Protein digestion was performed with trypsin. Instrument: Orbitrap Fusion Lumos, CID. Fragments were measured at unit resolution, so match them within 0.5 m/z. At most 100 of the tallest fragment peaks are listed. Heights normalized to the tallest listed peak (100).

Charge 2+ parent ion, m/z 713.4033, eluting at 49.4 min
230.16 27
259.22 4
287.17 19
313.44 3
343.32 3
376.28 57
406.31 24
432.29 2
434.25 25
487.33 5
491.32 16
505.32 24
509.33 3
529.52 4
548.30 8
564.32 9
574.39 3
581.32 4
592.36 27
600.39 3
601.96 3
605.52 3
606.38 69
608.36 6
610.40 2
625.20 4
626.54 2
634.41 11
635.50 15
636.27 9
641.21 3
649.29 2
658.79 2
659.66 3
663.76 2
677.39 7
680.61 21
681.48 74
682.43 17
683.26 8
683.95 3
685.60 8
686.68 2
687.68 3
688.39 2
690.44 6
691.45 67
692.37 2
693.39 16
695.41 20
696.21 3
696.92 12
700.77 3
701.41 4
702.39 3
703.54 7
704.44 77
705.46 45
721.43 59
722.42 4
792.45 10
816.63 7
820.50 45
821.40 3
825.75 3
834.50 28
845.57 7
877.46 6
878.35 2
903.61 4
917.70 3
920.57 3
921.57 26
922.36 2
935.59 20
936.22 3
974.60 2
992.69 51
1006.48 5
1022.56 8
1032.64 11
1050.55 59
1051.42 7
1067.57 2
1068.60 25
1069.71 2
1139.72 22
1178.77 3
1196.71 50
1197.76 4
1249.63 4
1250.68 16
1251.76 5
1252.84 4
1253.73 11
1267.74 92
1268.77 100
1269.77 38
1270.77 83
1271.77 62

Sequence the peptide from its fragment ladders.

Charge 2+ and m/z 713.4033 put the neutral mass of the precursor at 1424.792 Da.

From the C-terminus, the y series, with water plus one proton (19.018) as its origin:
y1 376.28: +357.26 = K(+229.16)
y2 505.32: +129.04 = E
y3 606.38: +101.06 = T
y4 705.46: +99.08 = V
y5 834.50: +129.04 = E
y6 935.59: +101.09 = T
y7 992.69: +57.10 = G
y8 1139.72: +147.03 = F
Subtracting the last y ion from MH+: 286.08 = G with the terminal +229.16

Here is the b series, read from the N-terminus and starting from a proton (1.007):
b1 287.17: +286.16 = G with the terminal +229.16
b2 434.25: +147.08 = F
b3 491.32: +57.07 = G
b4 592.36: +101.04 = T
b5 721.43: +129.07 = E
b6 820.50: +99.07 = V
b7 921.57: +101.07 = T
b8 1050.55: +128.98 = E
Going from the last b ion to the whole peptide (MH+ minus water): 357.24 = K(+229.16)

Spectrum assigned to (+229.16)-GFGTEVTEK(+229.16) (calc. 1424.792 Da).

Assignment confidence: 0.99
Labelled peaks:
259.22: a1
287.17: b1
376.28: y1
406.31: a2
434.25: b2
487.33: y2-18
491.32: b3
505.32: y2
564.32: a4
574.39: b4-18
592.36: b4
606.38: y3
688.39: y4-17
693.39: a5
704.44: precursor-18^2
705.46: y4
721.43: b5
722.42: b5 isotope
792.45: a6
820.50: b6
821.40: b6 isotope
834.50: y5
921.57: b7
935.59: y6
974.60: y7-18
992.69: y7
1022.56: a8
1032.64: b8-18
1050.55: b8
1051.42: b8 isotope
1139.72: y8